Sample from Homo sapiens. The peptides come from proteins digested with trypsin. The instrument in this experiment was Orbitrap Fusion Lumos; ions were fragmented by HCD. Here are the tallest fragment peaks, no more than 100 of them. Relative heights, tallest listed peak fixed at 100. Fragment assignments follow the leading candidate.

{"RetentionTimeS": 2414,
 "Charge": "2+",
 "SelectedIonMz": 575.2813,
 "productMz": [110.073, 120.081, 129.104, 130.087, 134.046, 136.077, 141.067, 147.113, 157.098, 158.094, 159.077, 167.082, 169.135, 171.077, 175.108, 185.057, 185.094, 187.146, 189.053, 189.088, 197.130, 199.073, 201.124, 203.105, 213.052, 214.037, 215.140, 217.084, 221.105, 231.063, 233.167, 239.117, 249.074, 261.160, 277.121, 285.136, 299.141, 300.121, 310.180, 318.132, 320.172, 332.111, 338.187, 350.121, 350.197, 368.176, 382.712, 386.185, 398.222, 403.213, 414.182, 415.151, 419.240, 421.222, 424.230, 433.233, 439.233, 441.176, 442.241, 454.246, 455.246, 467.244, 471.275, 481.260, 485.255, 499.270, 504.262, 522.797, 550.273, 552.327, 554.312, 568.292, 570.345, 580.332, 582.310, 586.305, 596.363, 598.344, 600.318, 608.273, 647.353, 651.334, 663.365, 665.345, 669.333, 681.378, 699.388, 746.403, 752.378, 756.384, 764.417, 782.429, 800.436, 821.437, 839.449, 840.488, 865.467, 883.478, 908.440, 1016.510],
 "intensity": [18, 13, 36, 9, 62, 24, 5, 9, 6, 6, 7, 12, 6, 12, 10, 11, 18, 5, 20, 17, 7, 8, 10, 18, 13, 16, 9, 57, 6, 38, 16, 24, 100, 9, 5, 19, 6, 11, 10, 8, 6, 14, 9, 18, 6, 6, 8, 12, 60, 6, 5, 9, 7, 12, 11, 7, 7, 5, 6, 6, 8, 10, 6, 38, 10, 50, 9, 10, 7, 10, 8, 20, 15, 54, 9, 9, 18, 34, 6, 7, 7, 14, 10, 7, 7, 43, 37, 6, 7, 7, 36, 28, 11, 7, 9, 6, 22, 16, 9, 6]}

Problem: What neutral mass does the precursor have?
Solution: 1148.548 Da, the result of (m/z minus 1.00728) times 2.

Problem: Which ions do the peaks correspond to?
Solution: 134.046 y1; 249.074 y2; 350.121 y3; 261.160 b2; 398.222 b3; 499.270 b4; 598.344 b5; 699.388 b6; 350.197 b6²⁺; 800.436 b7; 1016.510 b9; 231.063 y2-H2O; 332.111 y3-H2O; 481.260 b4-H2O; 580.332 b5-H2O; 681.378 b6-H2O; 782.429 b7-H2O; 883.478 b8-H2O; 442.241 b8-H2O²⁺; 233.167 a2; 471.275 a4; 570.345 a5; 175.108 internal TT-CO; 185.094 internal TT-H2O; 189.088 internal TD-CO; 199.073 internal TD-H2O; 201.124 internal TV; 203.105 internal TT; 217.084 internal TD; 221.105 internal HT-H2O; 239.117 internal HT; 285.136 internal FH; 300.121 internal TTD-H2O; 318.132 internal TTD; 320.172 internal HTV-H2O; 338.187 internal HTV; 368.176 internal FHT-H2O; 386.185 internal FHT; 439.233 internal HTVT; 485.255 internal FHTV; 110.073 imm. H; 120.081 imm. F

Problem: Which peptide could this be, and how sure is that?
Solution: IFHTVTTTDD, probability 99%

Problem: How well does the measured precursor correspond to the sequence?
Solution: Referenced to the computed m/z of 575.2748, the error is +11.4 ppm.

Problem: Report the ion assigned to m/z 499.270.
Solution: m/z 499.270 is identified as b4, representing the first 4 residues (IFHT), charge 1+.

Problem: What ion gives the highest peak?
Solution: The peak at m/z 249.074 belongs to y2, i.e. the last 2 residues (DD), charge 1+.

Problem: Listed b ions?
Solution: b2, b3, b4, b5, b6, b7 and b9.